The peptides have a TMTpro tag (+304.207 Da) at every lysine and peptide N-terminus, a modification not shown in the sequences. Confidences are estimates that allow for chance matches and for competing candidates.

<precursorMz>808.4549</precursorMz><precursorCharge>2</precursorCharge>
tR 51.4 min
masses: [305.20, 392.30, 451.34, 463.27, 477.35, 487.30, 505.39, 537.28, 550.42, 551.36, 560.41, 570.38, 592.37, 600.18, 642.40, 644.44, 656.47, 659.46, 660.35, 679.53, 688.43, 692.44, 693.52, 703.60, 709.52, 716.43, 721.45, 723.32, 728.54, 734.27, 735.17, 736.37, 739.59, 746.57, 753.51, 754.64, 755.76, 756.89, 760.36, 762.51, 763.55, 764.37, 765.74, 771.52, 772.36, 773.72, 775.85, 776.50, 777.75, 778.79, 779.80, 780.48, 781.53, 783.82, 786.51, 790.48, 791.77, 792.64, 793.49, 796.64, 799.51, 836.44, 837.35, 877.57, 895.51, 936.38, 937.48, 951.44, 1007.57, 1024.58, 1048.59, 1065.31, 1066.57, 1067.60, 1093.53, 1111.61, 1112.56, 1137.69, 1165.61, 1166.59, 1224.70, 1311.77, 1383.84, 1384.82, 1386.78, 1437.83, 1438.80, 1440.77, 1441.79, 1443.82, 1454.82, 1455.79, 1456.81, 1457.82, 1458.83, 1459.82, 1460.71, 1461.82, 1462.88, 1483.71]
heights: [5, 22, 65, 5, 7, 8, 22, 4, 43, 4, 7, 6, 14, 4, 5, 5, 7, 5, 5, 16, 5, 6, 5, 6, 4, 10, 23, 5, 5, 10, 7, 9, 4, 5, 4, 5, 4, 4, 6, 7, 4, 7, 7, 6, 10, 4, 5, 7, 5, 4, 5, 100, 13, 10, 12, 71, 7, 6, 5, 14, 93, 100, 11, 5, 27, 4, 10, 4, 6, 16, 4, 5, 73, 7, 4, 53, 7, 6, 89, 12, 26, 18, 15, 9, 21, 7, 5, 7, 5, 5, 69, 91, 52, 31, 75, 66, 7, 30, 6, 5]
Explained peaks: b1 (392.30); y1 (451.34); a2 (477.35); b2-H2O (487.30); b2 (505.39); y2 (550.42); y2 isotope (551.36); b3 (592.37); y3 (679.53); b4 (721.45); y4-H2O (762.51); y4 (780.48); y4 isotope (781.53); prec-H2O++ (799.51); b5 (836.44); b5 isotope (837.35); y5-H2O (877.57); y5 (895.51); b6 (937.48); y6-NH3 (1007.57); y6 (1024.58); b7-H2O (1048.59); b7 (1066.57); b7 isotope (1067.60); y7-H2O (1093.53); y7 (1111.61); y7 isotope (1112.56); b8 (1165.61); b8 isotope (1166.59); y8 (1224.70)
Best hit: SISEDTEVK
Chance of being right: 99%
Formula: C57[13C]14H120N12[15N]4O25
Precursor error: -0.6 ppm
Backbone bonds with an ion: 8 of 8
Stretches of unproven order: none

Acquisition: organism=Drosophila melanogaster. Streptavidin pull-down of biotinylated proteins from larval brains, on-bead LysC/trypsin digestion, TMTpro labelling, high-pH reversed-phase fractionation; nanoLC C18 on Orbitrap Fusion Lumos, data-dependent SPS-MS3 reporter quantitation. Experimental condition: material: larval brain; extract: streptavidin pull-down of biotinylated proteins. The digesting enzyme was trypsin. Instrument and fragmentation method: Orbitrap Fusion Lumos, CID. Fragment tolerance: 0.5 m/z.